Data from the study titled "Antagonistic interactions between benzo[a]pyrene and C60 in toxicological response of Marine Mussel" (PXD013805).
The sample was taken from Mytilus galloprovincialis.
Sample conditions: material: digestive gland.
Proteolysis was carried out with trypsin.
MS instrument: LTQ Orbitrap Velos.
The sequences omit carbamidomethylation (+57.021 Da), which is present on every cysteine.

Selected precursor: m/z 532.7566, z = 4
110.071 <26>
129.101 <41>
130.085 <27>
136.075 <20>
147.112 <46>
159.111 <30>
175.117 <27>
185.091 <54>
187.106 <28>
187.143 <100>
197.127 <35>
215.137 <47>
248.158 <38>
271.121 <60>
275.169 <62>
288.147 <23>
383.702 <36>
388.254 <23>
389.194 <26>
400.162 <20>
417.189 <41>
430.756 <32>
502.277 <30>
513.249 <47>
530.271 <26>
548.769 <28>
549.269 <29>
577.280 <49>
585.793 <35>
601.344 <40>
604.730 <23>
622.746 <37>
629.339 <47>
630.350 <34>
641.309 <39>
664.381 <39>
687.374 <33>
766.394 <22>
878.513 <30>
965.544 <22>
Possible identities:
- MREIVHMQAGQCGNQIGAK (0.99)
Mods: only the fixed ones | Theoretical neutral mass: 2127.0136 Da | Precursor mass error: -7.6 ppm | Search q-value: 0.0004 | Precursor neutral mass: 2126.997 Da | Stretches of unproven order: M1-R2, M7-Q8, N14-Q15, G17-A18
Peak identities:
275.169: y3
271.121: b2-NH3
577.280: b10 2+
629.339: b5
513.249: b8 2+
147.112: y1
417.189: b3
129.101: y1-H2O
601.344: a5
641.309: b11 2+
383.702: b6 2+
630.350: y6
687.374: y7
502.277: a4
549.269: b9 2+ M+1
548.769: b9 2+
130.085: y1-NH3
530.271: b4
389.194: a3
110.071: immonium H
388.254: y4
288.147: b2
766.394: b6
400.162: b3-NH3